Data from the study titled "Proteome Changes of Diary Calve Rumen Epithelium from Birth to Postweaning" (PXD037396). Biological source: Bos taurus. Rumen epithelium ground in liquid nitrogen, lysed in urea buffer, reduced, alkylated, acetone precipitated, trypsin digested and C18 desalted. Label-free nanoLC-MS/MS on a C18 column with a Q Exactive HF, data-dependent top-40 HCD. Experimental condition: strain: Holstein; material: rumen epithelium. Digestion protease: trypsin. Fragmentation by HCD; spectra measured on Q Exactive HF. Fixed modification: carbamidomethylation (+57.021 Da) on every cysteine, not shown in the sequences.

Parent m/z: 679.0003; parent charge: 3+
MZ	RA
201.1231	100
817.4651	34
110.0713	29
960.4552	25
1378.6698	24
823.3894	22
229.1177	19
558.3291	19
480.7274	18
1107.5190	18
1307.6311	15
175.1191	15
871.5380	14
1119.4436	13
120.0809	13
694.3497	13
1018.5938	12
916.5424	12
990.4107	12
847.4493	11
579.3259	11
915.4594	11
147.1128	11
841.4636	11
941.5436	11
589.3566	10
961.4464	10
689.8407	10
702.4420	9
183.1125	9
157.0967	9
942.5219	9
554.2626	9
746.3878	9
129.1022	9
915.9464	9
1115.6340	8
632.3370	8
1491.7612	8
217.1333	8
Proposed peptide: IPHFGYCDEVDLTELVK
Estimated probability: 0.90
Modifications: only the fixed ones
Elemental formula: C92H139N21O29S
Monoisotopic mass: 2033.9768 Da
Share of listed intensity explained: 26%
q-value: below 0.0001
Protein match: Lipoamide acyltransferase component of branched-chain alpha-keto acid dehydrogenase complex, mitochondrial (DBT, P11181)
Position in protein: 273-289
Order taken from the database: P2-D8, T13-V16
Interpreted peaks:
y7: 817.4651
immonium H: 110.0713
b9: 1119.4436
immonium F: 120.0809
y8: 916.5424
b8: 990.4107
y1: 147.1128
y5: 589.3566
y16 2+: 961.4464
y6: 702.4420
y1-H2O: 129.1022